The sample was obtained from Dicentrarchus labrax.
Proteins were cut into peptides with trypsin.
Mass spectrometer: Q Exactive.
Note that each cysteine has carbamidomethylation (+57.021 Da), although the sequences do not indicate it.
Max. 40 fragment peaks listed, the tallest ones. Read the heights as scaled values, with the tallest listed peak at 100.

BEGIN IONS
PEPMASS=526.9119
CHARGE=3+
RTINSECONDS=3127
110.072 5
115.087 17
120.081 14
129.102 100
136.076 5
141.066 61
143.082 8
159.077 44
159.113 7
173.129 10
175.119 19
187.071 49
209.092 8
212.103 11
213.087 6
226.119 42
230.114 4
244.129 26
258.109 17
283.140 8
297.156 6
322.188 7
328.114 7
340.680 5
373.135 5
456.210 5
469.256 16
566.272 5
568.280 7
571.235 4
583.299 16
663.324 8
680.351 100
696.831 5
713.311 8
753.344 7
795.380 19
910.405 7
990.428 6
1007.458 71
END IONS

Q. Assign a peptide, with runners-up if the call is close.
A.
#1 ADAADKPDDPNFFR | 0.99

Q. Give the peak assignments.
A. 115.087 -> int. AA-CO, 120.081 -> F immonium, 143.082 -> int. AA, 159.077 -> a2, 175.119 -> y1, 187.071 -> b2, 212.103 -> int. PN, 213.087 -> int. PD, 230.114 -> a3, 244.129 -> int. DK, 258.109 -> b3, 322.188 -> y2, 328.114 -> int. PDD, 340.680 -> y5(2+), 373.135 -> int. DAAD, 456.210 -> int. DKPD, 469.256 -> y3, 566.272 -> y4-NH3, 568.280 -> y9(2+), 583.299 -> y4, 663.324 -> y5-NH3, 680.351 -> y5, 696.831 -> y12(2+), 795.380 -> y6, 910.405 -> y7, 990.428 -> y8-NH3, 1007.458 -> y8

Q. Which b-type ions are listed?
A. b2 and b3.

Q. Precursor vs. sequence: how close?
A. The computed m/z is 526.9110; the error is therefore +1.8 ppm.

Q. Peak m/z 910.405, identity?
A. m/z 910.405 = y7; the last 7 residues (DDPNFFR), charge 1+.

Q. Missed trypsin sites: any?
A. There are none.